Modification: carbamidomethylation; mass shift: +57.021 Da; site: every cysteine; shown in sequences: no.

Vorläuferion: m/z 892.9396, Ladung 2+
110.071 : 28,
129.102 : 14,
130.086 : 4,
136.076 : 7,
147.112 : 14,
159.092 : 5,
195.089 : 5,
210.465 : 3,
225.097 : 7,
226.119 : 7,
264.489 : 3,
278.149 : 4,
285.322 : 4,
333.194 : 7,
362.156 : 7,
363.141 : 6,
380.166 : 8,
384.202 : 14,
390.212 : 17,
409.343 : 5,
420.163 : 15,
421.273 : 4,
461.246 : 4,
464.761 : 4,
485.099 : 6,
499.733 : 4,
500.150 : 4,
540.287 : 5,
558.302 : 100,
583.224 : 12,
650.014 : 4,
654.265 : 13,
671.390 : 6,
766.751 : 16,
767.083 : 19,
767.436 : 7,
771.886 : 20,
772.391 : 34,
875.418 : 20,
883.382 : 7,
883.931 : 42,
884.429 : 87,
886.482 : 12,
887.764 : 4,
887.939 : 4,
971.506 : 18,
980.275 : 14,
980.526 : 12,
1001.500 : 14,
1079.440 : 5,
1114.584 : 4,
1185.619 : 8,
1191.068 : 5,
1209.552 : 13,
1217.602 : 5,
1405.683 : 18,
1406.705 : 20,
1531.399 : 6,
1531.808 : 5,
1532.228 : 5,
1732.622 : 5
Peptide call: QNHGYALDNTLPAGWK, probability 99%
Elemental formula: C80H117N23O24
Calculated monoisotopic mass: 1783.8642 Da
Precursor mass error: +0.3 ppm
From protein: Carbamoyl-phosphate synthase [ammonia], mitochondrial (CPS1, P31327)
Location: 335-350
Organism: Homo sapiens
Residues the ladder does not order: Q1-N2, G4-Y5, N9-T10
Interpreted peaks: 110.071: imm H; 129.102: y1-H2O; 130.086: y1-NH3; 136.076: imm Y; 147.112: y1; 159.092: imm W; 195.089: int. HG; 225.097: b2-H2O; 226.119: int. PAG; 333.194: y2; 362.156: b3-H2O; 363.141: b3-NH3; 380.166: b3; 390.212: y3; 420.163: b4-NH3; 461.246: y4; 558.302: y5; 583.224: b5-NH3; 654.265: b6-NH3; 671.390: y6; 771.886: y14^2; 772.391: y14^2+i; 883.931: prec-H2O^2; 884.429: prec-NH3^2; 886.482: y8; 1001.500: y9; 1114.584: y10; 1185.619: y11; 1209.552: b11-H2O

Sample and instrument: Derived from Homo sapiens. The method of fragmentation was HCD.